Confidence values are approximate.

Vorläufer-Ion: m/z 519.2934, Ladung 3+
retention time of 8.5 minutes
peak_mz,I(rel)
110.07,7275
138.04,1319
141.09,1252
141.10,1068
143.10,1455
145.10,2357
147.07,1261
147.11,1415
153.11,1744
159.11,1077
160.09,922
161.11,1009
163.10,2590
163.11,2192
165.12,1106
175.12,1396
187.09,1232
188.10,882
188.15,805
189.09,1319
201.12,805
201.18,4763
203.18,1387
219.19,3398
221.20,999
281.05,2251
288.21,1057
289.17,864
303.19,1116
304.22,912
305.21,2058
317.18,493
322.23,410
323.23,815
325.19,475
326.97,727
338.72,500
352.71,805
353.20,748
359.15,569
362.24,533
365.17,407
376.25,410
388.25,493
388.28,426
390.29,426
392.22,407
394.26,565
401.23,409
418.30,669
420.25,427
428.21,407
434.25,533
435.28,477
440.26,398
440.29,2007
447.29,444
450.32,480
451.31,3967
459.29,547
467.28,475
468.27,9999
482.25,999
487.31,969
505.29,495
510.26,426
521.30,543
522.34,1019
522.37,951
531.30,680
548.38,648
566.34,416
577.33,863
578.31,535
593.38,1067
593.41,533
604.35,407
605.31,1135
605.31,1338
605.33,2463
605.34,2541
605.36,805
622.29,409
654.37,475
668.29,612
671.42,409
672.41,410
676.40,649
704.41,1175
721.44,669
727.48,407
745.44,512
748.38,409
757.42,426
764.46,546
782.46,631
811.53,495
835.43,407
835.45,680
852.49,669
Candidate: (+304.21)-YHVMQAAK(+304.21)
Confidence: near certain
Runners-up: none found
Formula: C56[13C]14H114N18[15N]2O17S
Monoisotopic mass: 1554.8802 Da
Mass error: -14.0 ppm
Explained intensity: 31%
Bond coverage: 6 of 7
Stretches of unproven order: none
Interpreted peaks: 110.07 imm. H; 305.21 intact tag; 352.71 b3(2+); 440.29 a1; 451.31 y1; 468.27 b1; 482.25 b5(2+); 577.33 a2; 593.38 y3; 605.33 b2; 676.40 a3; 704.41 b3; 721.44 y4; 835.45 b4; 852.49 y5

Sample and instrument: The sample material stems from Arachis hypogaea. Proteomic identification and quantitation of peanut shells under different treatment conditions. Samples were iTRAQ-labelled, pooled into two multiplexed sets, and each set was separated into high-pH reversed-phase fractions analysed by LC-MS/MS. The peptides result from digestion with trypsin. These spectra were measured on TripleTOF 5600.